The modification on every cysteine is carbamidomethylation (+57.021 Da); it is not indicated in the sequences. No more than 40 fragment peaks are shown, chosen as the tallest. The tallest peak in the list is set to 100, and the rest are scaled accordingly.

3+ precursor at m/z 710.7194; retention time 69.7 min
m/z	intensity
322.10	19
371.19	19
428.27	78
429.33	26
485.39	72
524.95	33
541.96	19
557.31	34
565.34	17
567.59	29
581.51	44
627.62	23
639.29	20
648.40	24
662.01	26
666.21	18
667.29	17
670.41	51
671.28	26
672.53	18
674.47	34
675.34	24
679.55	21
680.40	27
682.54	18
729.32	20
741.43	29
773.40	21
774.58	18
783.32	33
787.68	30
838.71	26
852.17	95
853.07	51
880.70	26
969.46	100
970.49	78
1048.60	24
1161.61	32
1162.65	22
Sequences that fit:
1) DKVM[Oxidation]AIVQFLPMALEGPVR, 99%
Molecular formula: C96H160N24O26S2; Calculated monoisotopic mass: 2129.1377 Da; Mass error: -0.6 ppm; Matched intensity: 71%; Backbone bonds with an ion: 10 of 18; Protein: Gim5A protein (TCDM_00118, V5BTC6); Precursor neutral mass: 2129.136 Da; Order taken from the database: K2-I6, Q8-F9, P11-M12, P17-R19
Peak annotations: 371.19 [y3]; 428.27 [y4]; 429.33 [y4 isotope]; 485.39 [y9^2]; 524.95 [b9^2]; 541.96 [y10^2]; 557.31 [y5]; 581.51 [b10^2]; 670.41 [y6]; 671.28 [y6 isotope]; 672.53 [y18^3]; 674.47 [b6]; 679.55 [y12^2]; 729.32 [y13^2]; 741.43 [y7]; 773.40 [b7]; 787.68 [b14^2]; 852.17 [b15^2]; 880.70 [b16^2]; 969.46 [y9]; 970.49 [y9 isotope]; 1048.60 [b9]; 1161.61 [b10]; 1162.65 [b10 isotope]

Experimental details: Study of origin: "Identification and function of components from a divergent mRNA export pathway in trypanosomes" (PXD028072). The sample is from Trypanosoma cruzi Dm28c. The sample: strain: Dm28c; treatment: pull-down bait TcSub2. The digestion used trypsin. The data come from LTQ Orbitrap XL ETD. The fragment scans are low resolution (about ±0.5 m/z).